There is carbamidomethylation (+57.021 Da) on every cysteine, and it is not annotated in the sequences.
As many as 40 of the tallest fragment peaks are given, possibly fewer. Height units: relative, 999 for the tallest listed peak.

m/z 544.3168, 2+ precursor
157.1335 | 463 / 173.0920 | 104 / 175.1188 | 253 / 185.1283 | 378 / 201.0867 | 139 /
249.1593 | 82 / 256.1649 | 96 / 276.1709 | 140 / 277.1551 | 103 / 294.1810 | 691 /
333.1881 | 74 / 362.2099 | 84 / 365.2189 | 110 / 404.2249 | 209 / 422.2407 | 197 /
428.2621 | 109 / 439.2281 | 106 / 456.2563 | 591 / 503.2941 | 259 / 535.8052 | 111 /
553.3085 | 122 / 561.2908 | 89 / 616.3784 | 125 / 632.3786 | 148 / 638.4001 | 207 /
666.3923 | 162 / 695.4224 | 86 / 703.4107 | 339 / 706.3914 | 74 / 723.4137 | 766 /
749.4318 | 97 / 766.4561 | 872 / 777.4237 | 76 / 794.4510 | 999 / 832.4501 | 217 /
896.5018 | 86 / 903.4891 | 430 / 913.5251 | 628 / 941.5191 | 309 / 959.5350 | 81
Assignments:
* 294.1810 = y2
* 365.2189 = y3
* 422.2407 = y4
* 632.3786 = y6
* 456.2563 = b4
* 553.3085 = b5
* 277.1551 = b5²⁺
* 666.3923 = b6
* 723.4137 = b7
* 362.2099 = b7²⁺
* 794.4510 = b8
* 941.5191 = b9
* 276.1709 = y2-H2O
* 439.2281 = b4-NH3
* 706.3914 = b7-NH3
* 777.4237 = b8-NH3
* 428.2621 = a4
* 638.4001 = a6
* 695.4224 = a7
* 766.4561 = a8
* 913.5251 = a9
* 535.8052 = parent-NH3²⁺
Match: RGLEPLGAFK
Match probability: 0.99
Molecular formula: C50H82N14O13
Precursor error: +0.4 ppm
Explained intensity: 66%
Bond coverage: 6 of 9
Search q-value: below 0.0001

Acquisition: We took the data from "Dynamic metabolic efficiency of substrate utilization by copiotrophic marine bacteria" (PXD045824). Species in the dataset: Alteromonas macleodii and Ruegeria pomeroyi DSS-3. Experimental condition: strain: DSS-3; material: cells; medium: glucose + acetate. The peptides result from digestion with trypsin. The instrument used was Orbitrap Fusion.